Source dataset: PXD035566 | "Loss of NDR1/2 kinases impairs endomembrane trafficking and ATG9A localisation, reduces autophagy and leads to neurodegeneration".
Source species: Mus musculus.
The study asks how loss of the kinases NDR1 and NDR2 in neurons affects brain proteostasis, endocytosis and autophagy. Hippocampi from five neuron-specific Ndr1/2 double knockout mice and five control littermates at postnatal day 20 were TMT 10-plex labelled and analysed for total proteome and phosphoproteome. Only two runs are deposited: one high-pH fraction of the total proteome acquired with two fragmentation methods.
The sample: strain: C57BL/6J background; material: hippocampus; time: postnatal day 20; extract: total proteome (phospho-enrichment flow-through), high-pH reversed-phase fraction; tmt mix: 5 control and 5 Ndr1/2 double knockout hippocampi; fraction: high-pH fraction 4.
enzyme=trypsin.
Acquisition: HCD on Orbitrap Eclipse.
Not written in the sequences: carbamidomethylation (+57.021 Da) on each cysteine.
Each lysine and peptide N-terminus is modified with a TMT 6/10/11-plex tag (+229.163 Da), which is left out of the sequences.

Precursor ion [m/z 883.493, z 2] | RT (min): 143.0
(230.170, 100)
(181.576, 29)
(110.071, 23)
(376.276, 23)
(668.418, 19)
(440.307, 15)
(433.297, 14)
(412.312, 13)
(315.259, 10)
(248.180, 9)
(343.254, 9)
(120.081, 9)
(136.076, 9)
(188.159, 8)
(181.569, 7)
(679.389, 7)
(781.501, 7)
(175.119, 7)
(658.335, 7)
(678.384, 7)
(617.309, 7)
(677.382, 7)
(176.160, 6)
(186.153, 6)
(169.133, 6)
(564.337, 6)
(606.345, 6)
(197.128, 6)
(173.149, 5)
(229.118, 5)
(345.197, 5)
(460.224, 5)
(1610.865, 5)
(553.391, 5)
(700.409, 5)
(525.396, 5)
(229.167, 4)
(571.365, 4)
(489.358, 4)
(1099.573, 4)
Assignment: PIIDLYEEMGK (confidence 0.99)
PTMs: only the fixed ones
Molecular formula: C75[13C]8H134N14[15N]2O23S
Intensity explained: 49%
Protein: UMP-CMP kinase (Cmpk1, Q9DBP5)
Taxon: Mus musculus
Order taken from the database: P1-I2, Y6-E8
Peak annotations: 136.076 [imm. Y]; 230.170 [cleaved tag]; 376.276 [y1]; 412.312 [a2]; 433.297 [y2]; 440.307 [b2]; 525.396 [a3]; 553.391 [b3]; 564.337 [y3]; 668.418 [b4]; 781.501 [b5]